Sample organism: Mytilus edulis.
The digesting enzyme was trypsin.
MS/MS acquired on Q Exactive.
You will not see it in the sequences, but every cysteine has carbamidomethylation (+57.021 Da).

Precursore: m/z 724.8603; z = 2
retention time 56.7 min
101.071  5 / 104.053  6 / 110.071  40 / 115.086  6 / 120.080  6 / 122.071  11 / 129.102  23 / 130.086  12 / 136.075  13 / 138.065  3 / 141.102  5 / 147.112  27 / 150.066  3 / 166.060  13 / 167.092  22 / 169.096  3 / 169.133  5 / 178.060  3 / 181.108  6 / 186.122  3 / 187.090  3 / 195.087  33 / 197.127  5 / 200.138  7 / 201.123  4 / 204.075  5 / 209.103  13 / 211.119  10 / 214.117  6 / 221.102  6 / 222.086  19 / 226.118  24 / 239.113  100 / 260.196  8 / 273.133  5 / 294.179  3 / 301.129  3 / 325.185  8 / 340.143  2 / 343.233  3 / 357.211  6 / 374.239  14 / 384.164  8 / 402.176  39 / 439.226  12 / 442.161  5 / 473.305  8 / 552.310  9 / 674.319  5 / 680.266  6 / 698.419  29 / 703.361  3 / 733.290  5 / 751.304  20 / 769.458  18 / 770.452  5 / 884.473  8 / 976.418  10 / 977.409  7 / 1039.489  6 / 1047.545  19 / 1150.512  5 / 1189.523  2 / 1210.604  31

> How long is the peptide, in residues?
Residue count: 12.

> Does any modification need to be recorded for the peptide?
The answer is no.

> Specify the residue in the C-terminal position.
K = lysine.

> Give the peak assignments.
147.112 → y1
260.196 → y2
374.239 → y3
473.305 → y4
698.419 → y6
769.458 → y7
884.473 → y8
1047.545 → y9
1210.604 → y10
239.113 → b2
402.176 → b3
680.266 → b5
751.304 → b6
976.418 → b8
1189.523 → b10
129.102 → y1-18
130.086 → y1-17
357.211 → y3-17
221.102 → b2-18
384.164 → b3-18
733.290 → b6-18
211.119 → a2
141.102 → int. AP-28
169.096 → int. AP
186.122 → int. VN-28
214.117 → int. VN
226.118 → int. PQ
273.133 → int. HY-28
301.129 → int. HY
325.185 → int. PQV
439.226 → int. PQVN
442.161 → int. YYD
552.310 → int. PQVNI
101.071 → imm Q
110.071 → imm H
136.075 → imm Y

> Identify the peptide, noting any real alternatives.
THYYDAPQVNIK
Est. probability: 99%

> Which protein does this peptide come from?
Apple domain-containing protein (MEDL_25588, A0A8S3RTJ8), residues 730 to 741; number of other genes with the same peptide: 1.

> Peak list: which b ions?
b2, b3, b5, b6, b8 and b10.

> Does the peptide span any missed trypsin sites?
None present.